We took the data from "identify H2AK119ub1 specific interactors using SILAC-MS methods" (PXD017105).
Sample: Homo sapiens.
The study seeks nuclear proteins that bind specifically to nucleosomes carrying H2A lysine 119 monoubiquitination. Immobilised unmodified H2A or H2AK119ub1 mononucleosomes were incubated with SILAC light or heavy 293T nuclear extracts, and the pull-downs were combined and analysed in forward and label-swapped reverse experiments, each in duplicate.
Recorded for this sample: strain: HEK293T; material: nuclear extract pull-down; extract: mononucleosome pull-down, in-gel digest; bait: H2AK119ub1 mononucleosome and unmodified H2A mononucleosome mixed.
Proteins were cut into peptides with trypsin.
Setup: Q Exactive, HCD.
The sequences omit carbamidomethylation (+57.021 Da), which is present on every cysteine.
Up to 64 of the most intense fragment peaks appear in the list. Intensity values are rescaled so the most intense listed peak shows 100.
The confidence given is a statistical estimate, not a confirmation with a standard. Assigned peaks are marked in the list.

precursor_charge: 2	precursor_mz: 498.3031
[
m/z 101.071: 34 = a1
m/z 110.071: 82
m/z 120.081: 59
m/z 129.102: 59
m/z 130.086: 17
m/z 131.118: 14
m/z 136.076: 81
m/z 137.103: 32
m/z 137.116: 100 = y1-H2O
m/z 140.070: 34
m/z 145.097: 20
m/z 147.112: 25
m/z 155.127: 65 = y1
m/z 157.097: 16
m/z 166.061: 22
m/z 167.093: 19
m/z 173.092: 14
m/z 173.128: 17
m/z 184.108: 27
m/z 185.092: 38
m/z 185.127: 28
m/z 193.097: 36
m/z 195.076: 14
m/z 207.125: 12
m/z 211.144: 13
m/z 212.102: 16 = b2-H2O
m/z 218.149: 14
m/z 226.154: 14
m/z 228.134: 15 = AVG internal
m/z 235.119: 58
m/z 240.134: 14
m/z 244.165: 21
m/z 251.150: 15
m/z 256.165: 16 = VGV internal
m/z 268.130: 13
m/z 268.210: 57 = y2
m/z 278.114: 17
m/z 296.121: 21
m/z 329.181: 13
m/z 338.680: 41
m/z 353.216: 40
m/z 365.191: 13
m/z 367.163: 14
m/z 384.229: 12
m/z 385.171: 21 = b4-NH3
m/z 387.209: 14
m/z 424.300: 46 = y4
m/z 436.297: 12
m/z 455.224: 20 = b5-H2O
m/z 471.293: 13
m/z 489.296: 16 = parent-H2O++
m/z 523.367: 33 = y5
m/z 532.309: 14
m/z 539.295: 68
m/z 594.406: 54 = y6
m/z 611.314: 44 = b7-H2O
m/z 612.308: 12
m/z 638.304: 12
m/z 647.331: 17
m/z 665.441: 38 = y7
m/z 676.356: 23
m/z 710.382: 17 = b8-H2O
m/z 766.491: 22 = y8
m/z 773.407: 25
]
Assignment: QTTAAVGVLK[Label:13C(6)15N(2)]
Reliability: confident
Runners-up: none close
Modifications: a heavy SILAC label on K10 | Mass error: +1.4 ppm | Cleavages seen: 7 of 9 | From protein: Lysine-specific demethylase RSBN1L (RSBN1L, Q6PCB5) | Residues: 582-591 | Species: Homo sapiens | Residues whose order the peaks leave open: Q1-T2, G7-V8